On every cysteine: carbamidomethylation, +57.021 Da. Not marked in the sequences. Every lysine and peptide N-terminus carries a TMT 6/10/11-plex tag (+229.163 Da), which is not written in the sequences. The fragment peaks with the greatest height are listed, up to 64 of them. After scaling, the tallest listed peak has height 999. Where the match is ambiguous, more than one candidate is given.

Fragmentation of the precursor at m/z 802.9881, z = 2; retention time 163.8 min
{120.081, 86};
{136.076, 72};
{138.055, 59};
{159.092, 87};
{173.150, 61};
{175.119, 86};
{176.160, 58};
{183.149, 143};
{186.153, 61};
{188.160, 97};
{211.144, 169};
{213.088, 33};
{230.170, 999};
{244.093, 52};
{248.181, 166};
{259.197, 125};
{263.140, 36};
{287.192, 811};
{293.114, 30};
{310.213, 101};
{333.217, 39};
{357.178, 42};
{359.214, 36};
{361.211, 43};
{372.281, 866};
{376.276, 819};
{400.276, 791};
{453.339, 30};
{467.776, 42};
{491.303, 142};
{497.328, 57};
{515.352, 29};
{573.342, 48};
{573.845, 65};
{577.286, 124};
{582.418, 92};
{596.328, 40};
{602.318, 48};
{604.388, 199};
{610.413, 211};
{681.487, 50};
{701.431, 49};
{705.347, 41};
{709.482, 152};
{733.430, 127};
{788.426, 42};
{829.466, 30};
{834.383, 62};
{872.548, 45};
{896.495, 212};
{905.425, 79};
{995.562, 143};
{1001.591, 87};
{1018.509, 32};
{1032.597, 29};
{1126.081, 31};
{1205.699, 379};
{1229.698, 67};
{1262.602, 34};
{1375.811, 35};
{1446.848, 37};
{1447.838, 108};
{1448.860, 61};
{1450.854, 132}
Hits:
  GIPIVYELDK - near certain, 99%
Modifications: only the fixed ones; Formula: C70[13C]8H127N13[15N]2O20; Monoisotopic mass: 1603.9591 Da; Explained intensity: 76%; Backbone bonds with an ion: 9 of 9; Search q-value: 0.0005; Measured neutral mass: 1603.962 Da; Termini: one end was not made by the enzyme
Peak annotations:
- 136.08: imm Y
- 183.15: int IP-CO
- 211.14: int IP
- 230.17: tag ion
- 259.20: a1
- 263.14: int VY
- 287.19: b1
- 293.11: int YE
- 310.21: int PIV
- 372.28: a2
- 376.28: y1
- 400.28: b2
- 491.30: y2
- 497.33: b3
- 582.42: a4
- 602.32: int PIVYE
- 604.39: y3
- 610.41: b4
- 681.49: a5
- 709.48: b5
- 733.43: y4
- 872.55: b6
- 896.50: y5
- 995.56: y6
- 1001.59: b7
- 1205.70: y8
- 1229.70: b9

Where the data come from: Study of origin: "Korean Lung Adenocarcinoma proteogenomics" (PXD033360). Sample: Homo sapiens. The peptides come from proteins digested with trypsin. Recorded with HCD fragmentation (instrument: Q Exactive).